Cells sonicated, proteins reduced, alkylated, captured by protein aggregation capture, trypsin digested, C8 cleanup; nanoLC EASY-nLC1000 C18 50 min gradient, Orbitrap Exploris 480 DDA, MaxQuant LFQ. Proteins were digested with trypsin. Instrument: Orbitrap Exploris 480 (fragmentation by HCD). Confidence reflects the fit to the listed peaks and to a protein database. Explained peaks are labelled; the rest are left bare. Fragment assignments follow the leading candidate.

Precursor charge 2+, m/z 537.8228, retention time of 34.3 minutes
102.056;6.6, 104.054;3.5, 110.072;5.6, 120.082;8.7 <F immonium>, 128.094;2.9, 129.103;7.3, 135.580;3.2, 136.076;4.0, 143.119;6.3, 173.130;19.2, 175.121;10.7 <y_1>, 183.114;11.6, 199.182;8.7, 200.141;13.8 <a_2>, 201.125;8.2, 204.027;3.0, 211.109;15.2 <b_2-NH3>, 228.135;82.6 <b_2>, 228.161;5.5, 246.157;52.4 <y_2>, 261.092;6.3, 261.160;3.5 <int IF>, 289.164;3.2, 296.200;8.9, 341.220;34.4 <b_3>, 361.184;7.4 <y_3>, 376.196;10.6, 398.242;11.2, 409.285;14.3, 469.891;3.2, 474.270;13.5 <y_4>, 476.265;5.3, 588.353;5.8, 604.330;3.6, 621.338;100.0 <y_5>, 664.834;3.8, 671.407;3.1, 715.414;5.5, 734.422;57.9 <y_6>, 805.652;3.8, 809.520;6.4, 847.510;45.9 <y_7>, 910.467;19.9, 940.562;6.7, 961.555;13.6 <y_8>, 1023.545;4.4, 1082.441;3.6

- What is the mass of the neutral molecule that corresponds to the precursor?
  Mass (neutral) 1073.631 Da, computed as (m/z − 1.00728) × 2.

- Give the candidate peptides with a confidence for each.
  * LNLIFIDAR - high

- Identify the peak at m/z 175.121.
  Identity of m/z 175.121: y_1 - the last residue (R), charge 1+.

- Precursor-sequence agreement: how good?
  From the calculated m/z, 537.8189, an error of +7.2 ppm follows.

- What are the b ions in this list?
  b2 and b3.